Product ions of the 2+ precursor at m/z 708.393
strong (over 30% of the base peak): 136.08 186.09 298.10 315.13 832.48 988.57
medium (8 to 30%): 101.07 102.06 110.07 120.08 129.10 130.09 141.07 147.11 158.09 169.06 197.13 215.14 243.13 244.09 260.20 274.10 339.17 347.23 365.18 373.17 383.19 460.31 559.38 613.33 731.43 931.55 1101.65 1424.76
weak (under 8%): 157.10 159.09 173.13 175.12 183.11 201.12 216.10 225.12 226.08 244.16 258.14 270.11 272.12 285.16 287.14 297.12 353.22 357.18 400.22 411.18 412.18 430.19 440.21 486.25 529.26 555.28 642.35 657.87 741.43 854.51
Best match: ANEIGVTGDVLSLK (prob. 99%)
Source protein: Protein spindle-F (spn-F, Q9V9Y9) | Organism: Drosophila melanogaster | Order taken from the database: A1-N2, G8-D9
Fragment matches: [(102.06, "E immonium"), (129.10, "y1-18"), (130.09, "y1-17"), (147.11, "y1"), (157.10, "internal GV"), (158.09, "a2"), (169.06, "b2-17"), (173.13, "internal VT-28"), (183.11, "internal VT-18"), (186.09, "b2"), (201.12, "internal VT"), (215.14, "internal EI-28"), (216.10, "internal NE-28"), (225.12, "internal EI-18"), (226.08, "internal NE-18"), (243.13, "internal EI"), (244.09, "internal NE"), (258.14, "internal GVT"), (260.20, "y2"), (272.12, "internal GDV"), (274.10, "internal TGD"), (287.14, "a3"), (297.12, "b3-18"), (298.10, "b3-17"), (315.13, "b3"), (339.17, "internal NEI-18"), (347.23, "y3"), (357.18, "internal NEI"), (373.17, "internal VTGD"), (411.18, "b4-17"), (460.31, "y4"), (559.38, "y5"), (731.43, "y7"), (832.48, "y8"), (931.55, "y9"), (988.57, "y10"), (1101.65, "y11")]

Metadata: Species: Drosophila melanogaster. Digested with trypsin. For these measurements the instrument was Q Exactive and fragmentation was done by HCD.